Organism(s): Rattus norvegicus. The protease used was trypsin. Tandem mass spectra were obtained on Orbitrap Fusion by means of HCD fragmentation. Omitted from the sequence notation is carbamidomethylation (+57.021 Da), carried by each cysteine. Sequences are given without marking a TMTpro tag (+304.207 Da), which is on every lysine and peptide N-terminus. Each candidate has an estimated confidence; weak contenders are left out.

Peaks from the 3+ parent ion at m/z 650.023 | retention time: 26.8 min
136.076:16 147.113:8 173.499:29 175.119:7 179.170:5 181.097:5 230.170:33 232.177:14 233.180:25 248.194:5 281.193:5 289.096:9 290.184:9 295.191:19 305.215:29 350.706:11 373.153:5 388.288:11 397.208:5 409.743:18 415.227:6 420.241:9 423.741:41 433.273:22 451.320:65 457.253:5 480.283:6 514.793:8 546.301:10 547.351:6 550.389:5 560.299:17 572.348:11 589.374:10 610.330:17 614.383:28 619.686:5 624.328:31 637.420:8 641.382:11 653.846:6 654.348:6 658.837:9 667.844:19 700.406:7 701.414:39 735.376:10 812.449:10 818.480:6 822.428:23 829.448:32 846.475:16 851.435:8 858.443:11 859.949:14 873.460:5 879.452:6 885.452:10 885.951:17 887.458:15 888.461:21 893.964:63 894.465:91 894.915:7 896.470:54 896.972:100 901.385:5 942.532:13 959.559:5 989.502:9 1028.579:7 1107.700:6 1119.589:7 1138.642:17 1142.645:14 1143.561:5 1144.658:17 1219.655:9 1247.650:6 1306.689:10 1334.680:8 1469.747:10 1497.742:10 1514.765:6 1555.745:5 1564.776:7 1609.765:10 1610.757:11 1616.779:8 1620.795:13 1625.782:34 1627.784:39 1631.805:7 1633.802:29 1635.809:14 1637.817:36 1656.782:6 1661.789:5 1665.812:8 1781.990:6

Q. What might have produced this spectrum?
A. QRQEICQSYK
Match confidence: almost certain

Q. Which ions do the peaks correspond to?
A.
451.320: y1
423.741: b4^2
701.414: y3
829.448: b4-NH3
624.328: b7^2
305.215: cleaved tag
614.383: y2
433.273: b1
667.844: b8^2
295.191: b2^2
560.299: b6^2
846.475: b4
136.076: imm(Y)
942.532: b5-NH3
350.706: b3-NH3^2
572.348: b2-NH3
812.449: y4-NH3
1497.742: b9
1306.689: a8
589.374: b2
1469.747: a9
658.837: b8-H2O^2
989.502: y5
1219.655: a7
1334.680: b8
1119.589: b6
700.406: b3-NH3
480.283: b5^2
1247.650: b7
415.227: b4-NH3^2
818.480: a4
959.559: b5

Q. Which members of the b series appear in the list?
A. b1, b2, b4, b5, b6, b7, b8 and b9.

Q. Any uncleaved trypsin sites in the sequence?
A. Cleavage did not occur after R2; the total is 1.

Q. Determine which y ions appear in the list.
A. y1, y2, y3 and y5.

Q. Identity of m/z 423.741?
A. It is b4^2 at m/z 423.741: the first 4 residues (QRQE), charge 2+.